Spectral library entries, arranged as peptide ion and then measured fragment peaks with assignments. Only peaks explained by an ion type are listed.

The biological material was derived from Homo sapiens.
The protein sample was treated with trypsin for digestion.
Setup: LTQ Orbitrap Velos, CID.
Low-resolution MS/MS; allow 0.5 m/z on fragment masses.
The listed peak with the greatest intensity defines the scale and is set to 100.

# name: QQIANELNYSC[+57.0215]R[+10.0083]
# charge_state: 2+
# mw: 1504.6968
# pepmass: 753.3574
# m/e	I	ion
239.1	14	b2-H2O
353.2	20	b3-NH3
423.3	11	b4-H2O
424.2	20	b4-NH3
432.2	39	y3
595.2	60	y4
596.1	12	y4 13C
666.3	16	b6-H2O
667.3	69	b6-NH3
668.2	27	b6-NH3 13C
709.3	100	y5
710.2	12	y5 13C
780.4	16	b7-NH3
822.3	92	y6
823.3	28	y6 13C
933.4	11	y7-H2O
951.4	42	y7
952.3	14	y7 13C
1048.4	18	y8-NH3
1057.4	25	b9-NH3
1058.4	16	b9-NH3 13C
1065.3	63	y8
1066.4	23	y8 13C
1119.4	14	y9-NH3
1120.4	10	y9-NH3 13C
1136.4	62	y9
1137.4	24	y9 13C
1249.4	42	y10
1250.4	23	y10 13C
Confidence in the match: 0.99

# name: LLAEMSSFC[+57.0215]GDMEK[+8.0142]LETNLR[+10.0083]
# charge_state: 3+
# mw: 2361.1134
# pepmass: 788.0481
# m/e	I	ion
513.3	6	y4
633.9	9	y10++
642.2	6	y5
742.3	19	y12++
755.4	11	y6
859.6	41	y14++
902.9	100	y15++
1032.8	32	y17++ or b18++
1068.2	83	y18++
Confidence in the match: 0.99

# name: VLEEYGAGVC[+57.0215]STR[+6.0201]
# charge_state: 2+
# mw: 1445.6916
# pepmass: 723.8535
# m/e	I	ion
471.2	10	b4
529.2	58	y4
606.3	12	a5
616.2	9	b5-H2O
628.2	19	y5
674.4	15	y12++
685.3	80	y6
686.3	31	y6 13C
756.4	30	y7
757.4	11	y7 13C
762.4	14	b7
813.4	100	y8
814.4	33	y8 13C
900.4	18	b9-H2O
918.4	11	b9
976.4	46	y9
977.4	20	y9 13C
1105.3	22	y10
1106.4	14	y10 13C
1234.4	16	y11
Confidence in the match: 0.99

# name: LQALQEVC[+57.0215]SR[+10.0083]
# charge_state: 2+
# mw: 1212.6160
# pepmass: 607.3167
# m/e	I	ion
242.1	24	b2
313.3	36	b3
432.2	47	y3
531.4	59	y4
660.3	59	y5
661.3	17	y5 13C
782.4	56	b7
783.4	26	b7 13C
788.3	100	y6
789.4	22	y6 13C
901.4	42	y7
902.4	20	y7 13C
972.4	96	y8
973.4	42	y8 13C
Confidence in the match: 0.99

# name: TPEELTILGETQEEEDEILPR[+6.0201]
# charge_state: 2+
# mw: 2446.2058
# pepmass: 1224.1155
# m/e	I	ion
552.2	9	b5-H2O
633.3	14	y5
653.2	11	b6-H2O
748.4	17	y6
749.3	6	y6 13C
877.4	7	y7
879.4	11	b8-H2O
936.4	7	b9-H2O
1006.3	15	y8
1007.3	9	y8 13C
1083.3	7	b10
1135.4	14	y9
1136.5	10	y9 13C
1167.4	7	b11-NH3
1245.5	6	y10-H2O
1246.5	9	y10-NH3
1247.6	8	y10-NH3 13C
1263.5	10	y10
1264.5	6	y10 13C
1364.5	39	y11
1365.5	17	y11 13C
1441.6	7	b13
1493.6	23	y12
1494.6	15	y12 13C
1550.5	100	y13
1551.5	85	y13 13C
1645.6	6	y14-H2O
1663.6	73	y14
1664.6	55	y14 13C
1776.7	20	y15
1777.8	9	y15 13C
1877.8	16	y16
1878.8	9	y16 13C
1990.8	6	y17
1991.7	6	y17 13C
Confidence in the match: 0.99